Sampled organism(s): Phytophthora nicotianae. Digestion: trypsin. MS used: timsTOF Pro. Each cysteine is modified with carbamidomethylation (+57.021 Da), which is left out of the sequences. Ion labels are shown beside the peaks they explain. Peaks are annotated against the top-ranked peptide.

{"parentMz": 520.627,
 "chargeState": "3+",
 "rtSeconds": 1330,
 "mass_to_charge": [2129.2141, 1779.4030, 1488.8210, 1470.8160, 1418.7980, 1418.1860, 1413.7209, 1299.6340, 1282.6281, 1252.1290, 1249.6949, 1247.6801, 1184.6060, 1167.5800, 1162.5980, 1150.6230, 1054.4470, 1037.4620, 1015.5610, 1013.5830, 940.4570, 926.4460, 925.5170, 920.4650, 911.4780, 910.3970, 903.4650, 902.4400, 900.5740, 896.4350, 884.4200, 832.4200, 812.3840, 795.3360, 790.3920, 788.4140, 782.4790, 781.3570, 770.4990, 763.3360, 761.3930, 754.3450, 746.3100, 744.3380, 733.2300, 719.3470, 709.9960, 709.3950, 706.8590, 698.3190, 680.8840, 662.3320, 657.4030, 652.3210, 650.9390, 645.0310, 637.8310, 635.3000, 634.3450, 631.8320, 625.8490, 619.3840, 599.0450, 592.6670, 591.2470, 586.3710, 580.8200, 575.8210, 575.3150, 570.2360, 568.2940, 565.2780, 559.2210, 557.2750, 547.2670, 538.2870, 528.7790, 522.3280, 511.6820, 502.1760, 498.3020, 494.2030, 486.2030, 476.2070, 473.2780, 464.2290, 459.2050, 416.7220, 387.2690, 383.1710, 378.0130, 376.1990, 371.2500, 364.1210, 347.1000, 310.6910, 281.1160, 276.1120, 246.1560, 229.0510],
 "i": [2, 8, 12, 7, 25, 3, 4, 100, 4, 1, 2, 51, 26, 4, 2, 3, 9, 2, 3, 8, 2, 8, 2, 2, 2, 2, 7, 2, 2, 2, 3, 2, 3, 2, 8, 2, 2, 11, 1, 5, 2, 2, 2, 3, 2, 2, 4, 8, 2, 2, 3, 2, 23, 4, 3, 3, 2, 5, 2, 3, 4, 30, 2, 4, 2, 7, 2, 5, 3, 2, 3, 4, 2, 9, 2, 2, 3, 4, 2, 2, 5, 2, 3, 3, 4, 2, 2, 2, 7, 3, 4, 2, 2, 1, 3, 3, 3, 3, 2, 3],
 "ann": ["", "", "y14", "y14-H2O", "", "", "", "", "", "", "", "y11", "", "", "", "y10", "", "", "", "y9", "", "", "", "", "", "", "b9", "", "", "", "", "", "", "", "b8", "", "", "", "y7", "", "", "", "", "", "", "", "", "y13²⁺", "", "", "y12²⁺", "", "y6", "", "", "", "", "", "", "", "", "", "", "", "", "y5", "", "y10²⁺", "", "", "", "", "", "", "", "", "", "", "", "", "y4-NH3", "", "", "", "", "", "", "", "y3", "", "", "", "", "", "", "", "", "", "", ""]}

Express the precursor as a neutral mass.
The calculation (m/z − 1.00728) × 3 returns 1558.859 Da.

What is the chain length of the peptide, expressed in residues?
15 residues.

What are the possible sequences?
AAGLPHNEIAAQIVR 0.99